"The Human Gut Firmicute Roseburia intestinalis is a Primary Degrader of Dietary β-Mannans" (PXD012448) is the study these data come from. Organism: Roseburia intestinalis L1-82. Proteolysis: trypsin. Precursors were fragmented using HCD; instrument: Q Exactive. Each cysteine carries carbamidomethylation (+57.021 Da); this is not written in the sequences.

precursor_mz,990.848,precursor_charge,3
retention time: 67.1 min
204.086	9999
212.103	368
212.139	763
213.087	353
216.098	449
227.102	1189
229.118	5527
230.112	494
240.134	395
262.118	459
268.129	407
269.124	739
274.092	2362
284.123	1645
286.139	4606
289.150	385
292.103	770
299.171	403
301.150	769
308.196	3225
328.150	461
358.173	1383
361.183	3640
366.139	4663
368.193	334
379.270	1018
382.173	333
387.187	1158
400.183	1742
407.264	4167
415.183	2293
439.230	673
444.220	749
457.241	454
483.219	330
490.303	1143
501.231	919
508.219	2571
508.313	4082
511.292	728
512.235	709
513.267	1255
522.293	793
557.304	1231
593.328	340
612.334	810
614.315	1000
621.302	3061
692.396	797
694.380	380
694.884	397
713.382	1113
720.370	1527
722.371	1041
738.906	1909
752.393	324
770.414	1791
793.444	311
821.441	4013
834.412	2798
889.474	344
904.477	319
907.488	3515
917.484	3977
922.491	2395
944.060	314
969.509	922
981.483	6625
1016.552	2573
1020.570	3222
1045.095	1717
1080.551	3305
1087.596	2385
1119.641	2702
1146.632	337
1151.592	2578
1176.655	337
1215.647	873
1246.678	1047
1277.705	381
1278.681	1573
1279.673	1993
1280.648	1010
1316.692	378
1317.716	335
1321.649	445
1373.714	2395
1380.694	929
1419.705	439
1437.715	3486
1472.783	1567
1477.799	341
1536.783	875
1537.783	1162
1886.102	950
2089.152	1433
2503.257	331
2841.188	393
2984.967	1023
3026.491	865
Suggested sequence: DLGEPPLVTPSSQIVGTQAVFNVLM[+15.9949]GER [0.99]
PTMs: oxidation on M25; Chemical formula: C130H212N34O43S; Calculated monoisotopic mass: 2969.5168 Da; Intensity explained: 63%; Bond coverage: 19 of 27; Protein match: Conserved carboxylase domain protein (RIL182_02104, C7GDI5); Location: 338-365; Taxon: Roseburia intestinalis; Residues the ladder does not order: D1-L2, P6-L7, P10-S12, Q13-I14, T17-Q18, G26-R28
What each peak is: 229.118 b2 | 268.129 b3-H2O | 284.123 int(GEP) | 286.139 b3 | 299.171 int(QAV) | 301.150 int(TQA) | 308.196 int(PPL) | 358.173 int(GTQA) | 361.183 y3 | 387.187 a4 | 400.183 int(PSSQ) | 407.264 int(PPLV) | 415.183 b4 | 444.220 y4-CH4SO | 508.219 y4 | 508.313 int(PPLVT) | 512.235 b5 | 513.267 int(PSSQI) | 557.304 y5-CH4SO | 612.334 int(PSSQIV) | 621.302 y5 | 694.380 a7 | 720.370 y6 | 722.371 b7 | 770.414 y7-CH4SO | 793.444 a8 | 821.441 b8 | 834.412 y7 | 889.474 y16++ | 904.477 b9-H2O | 917.484 y8-CH4SO | 922.491 b9 | 969.509 p-CH4SO+++ | 981.483 y8 | 1016.552 y9-CH4SO | 1080.551 y9 | 1087.596 y10-CH4SO | 1151.592 y10 | 1215.647 y11-CH4SO | 1246.678 y24-CH4SO++ | 1278.681 y24++ | 1316.692 y12-CH4SO | 1373.714 y13-CH4SO | 1380.694 y12 | 1419.705 y13-H2O | 1437.715 y13 | 1472.783 y14-CH4SO | 1536.783 y14 | 1537.783 y14 isotope